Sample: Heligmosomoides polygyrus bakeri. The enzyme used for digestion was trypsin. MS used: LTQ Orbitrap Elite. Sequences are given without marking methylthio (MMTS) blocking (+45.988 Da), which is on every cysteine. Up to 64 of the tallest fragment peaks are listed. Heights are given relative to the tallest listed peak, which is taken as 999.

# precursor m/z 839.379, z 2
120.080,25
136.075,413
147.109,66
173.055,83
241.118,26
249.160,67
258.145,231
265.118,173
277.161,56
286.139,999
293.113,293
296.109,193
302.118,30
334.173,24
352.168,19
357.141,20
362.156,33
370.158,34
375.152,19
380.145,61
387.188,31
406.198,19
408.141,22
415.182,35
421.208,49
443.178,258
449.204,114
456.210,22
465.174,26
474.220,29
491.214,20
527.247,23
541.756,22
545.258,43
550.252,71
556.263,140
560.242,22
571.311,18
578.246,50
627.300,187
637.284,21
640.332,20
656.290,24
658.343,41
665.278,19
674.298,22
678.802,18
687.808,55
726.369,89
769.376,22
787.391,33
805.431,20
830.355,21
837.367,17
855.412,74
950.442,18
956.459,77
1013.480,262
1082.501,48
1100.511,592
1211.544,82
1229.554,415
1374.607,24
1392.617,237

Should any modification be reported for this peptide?
None to report.

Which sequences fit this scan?
DGLYESGTEVALFCK - 0.99

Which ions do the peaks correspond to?
ion	m/z
immonium F	120.080
immonium Y	136.075
b(2)	173.055
a(3)	258.145
internal YE-CO	265.118
b(3)	286.139
internal YE	293.113
y(2)	296.109
internal ESGT	375.152
internal YES	380.145
internal GTEV	387.188
internal LYE	406.198
a(4)	421.208
y(3)	443.178
b(4)	449.204
y(10)-H2O(2+)	541.756
a(5)	550.252
y(4)	556.263
b(5)	578.246
y(5)	627.300
a(6)	637.284
b(6)	665.278
y(12)-H2O(2+)	687.808
y(6)	726.369
y(7)	855.412
y(8)	956.459
y(9)	1013.480
y(10)-H2O	1082.501
y(10)	1100.511
y(11)-H2O	1211.544
y(11)	1229.554
y(12)-H2O	1374.607
y(12)	1392.617

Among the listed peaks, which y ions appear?
y2, y3, y4, y5, y6, y7, y8, y9, y10, y11 and y12.